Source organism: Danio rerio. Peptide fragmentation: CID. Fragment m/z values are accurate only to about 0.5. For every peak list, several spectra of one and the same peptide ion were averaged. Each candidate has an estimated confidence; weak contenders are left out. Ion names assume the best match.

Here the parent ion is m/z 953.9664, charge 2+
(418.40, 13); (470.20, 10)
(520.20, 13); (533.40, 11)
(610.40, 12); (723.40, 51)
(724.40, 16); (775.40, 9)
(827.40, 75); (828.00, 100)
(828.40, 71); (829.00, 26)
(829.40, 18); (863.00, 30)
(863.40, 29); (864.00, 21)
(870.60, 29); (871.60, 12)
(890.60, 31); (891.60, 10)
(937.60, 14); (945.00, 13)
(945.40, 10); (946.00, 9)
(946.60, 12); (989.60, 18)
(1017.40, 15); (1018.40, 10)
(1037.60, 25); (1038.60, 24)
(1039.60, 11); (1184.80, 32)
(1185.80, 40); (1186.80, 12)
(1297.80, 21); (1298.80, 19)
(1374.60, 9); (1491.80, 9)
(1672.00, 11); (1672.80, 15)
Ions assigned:
- 418.40: y(4)
- 533.40: y(5)
- 610.40: b(6)
- 723.40: b(7)
- 724.40: b(7) 13C
- 775.40: y(7)
- 827.40: y(14)++
- 863.00: y(15)++
- 870.60: b(8)
- 871.60: b(8) 13C
- 890.60: y(8)
- 891.60: y(8) 13C
- 945.00: p-H2O++
- 989.60: a(9)
- 1037.60: y(9)
- 1184.80: y(10)
- 1297.80: y(11)
- 1298.80: y(11) 13C
- 1672.80: b(15)-NH3
Match: Q[Gln->pyro-Glu]AAPC[Carbamidomethyl]VLFFDELDSIAK
Confidence in the match: 0.99
Theoretical neutral mass: 1905.9183 Da | Backbone bonds with an ion: 9 of 16 | Protein: Transitional endoplasmic reticulum ATPase (vcp, Q7ZU99)